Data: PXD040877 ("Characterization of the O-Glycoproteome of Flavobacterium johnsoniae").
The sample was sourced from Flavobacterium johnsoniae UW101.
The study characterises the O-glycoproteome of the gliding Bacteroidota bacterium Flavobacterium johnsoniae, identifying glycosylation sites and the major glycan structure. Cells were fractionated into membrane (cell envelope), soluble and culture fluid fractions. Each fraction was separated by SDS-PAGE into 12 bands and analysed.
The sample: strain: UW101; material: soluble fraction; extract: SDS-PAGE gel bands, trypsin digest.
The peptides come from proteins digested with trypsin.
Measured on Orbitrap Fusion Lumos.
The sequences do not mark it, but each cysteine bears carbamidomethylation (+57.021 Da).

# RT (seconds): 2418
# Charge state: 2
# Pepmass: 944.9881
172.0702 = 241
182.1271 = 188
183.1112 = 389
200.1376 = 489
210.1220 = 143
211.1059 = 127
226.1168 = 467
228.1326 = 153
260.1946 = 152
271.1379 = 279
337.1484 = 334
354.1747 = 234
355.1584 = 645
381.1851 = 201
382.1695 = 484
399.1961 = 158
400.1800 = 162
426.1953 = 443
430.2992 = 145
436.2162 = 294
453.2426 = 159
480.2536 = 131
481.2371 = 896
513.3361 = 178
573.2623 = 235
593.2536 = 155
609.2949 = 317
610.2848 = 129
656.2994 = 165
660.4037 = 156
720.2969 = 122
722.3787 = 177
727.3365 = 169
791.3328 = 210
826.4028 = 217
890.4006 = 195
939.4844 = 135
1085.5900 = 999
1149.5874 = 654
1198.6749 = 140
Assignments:
260.19 → y2
430.30 → y4
1149.59 → y10
228.13 → b2
399.20 → b4
513.34 → y5-CH4SO
660.40 → y6-CH4SO
1085.59 → y10-CH4SO
1198.67 → y11-CH4SO
210.12 → b2-H2O
211.11 → b2-NH3
381.19 → b4-H2O
382.17 → b4-NH3
480.25 → b5-H2O
481.24 → b5-NH3
609.29 → b6-H2O
610.28 → b6-NH3
722.38 → b7-H2O
200.14 → a2
271.14 → internal-VGN
337.15 → internal-PQE-H2O
355.16 → internal-PQE
400.18 → internal-GNVE
426.20 → internal-PQEA
573.26 → internal-PQEAF
720.30 → internal-PQEAFM(ox)
Hits:
1. QVGNVEIPQEAFM(ox)AVLK (90%)
Elemental formula: C84H137N21O26S
Calculated mass: 1887.9764 Da
Mass error: -7.8 ppm
Cleavages seen: 5 of 16
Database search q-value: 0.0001
Protein's organism: Flavobacterium johnsoniae
Measured neutral mass: 1887.962 Da